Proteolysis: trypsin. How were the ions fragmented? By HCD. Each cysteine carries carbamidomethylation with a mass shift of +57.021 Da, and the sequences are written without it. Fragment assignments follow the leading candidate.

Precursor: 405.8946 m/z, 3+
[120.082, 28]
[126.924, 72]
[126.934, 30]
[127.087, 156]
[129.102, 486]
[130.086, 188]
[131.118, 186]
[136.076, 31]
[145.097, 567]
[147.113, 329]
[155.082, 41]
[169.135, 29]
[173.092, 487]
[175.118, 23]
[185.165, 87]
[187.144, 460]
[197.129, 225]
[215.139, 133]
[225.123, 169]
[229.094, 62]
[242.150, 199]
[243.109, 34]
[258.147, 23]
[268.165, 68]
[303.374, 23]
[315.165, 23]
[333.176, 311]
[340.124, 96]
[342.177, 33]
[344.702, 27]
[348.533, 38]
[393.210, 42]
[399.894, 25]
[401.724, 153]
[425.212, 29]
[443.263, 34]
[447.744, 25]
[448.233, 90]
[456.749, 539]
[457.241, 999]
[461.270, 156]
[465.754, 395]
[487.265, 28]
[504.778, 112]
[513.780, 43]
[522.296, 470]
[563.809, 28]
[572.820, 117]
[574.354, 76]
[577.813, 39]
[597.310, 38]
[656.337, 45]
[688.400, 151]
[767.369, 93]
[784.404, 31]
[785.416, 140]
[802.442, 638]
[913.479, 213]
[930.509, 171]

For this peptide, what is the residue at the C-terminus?
Lysine (K).

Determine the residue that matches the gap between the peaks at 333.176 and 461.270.
Peak-to-peak difference 128.094; matches lysine (K), residue mass 128.095.

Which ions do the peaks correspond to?
147.113: y1 | 333.176: y3 | 461.270: y4 | 574.354: y5 | 688.400: y6 | 344.702: y6++ | 802.442: y7 | 401.724: y7++ | 930.509: y8 | 465.754: y8++ | 522.296: y9++ | 348.533: y9+++ | 572.820: y10++ | 173.092: b2 | 129.102: y1-H2O | 130.086: y1-NH3 | 258.147: y2-H2O | 315.165: y3-H2O | 443.263: y4-H2O | 785.416: y7-NH3 | 393.210: y7-NH3++ | 913.479: y8-NH3 | 456.749: y8-H2O++ | 457.241: y8-NH3++ | 513.780: y9-NH3++ | 563.809: y10-H2O++ | 155.082: b2-H2O | 268.165: b3-H2O | 145.097: a2 | 399.894: precursor-H2O+++ | 187.144: int TL-CO | 197.129: int TL-H2O | 215.139: int TL | 229.094: int NN | 242.150: int LQ | 243.109: int QN | 342.177: int NNL

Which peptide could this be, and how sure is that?
ATLQNNLKGEK
Est. probability: 0.99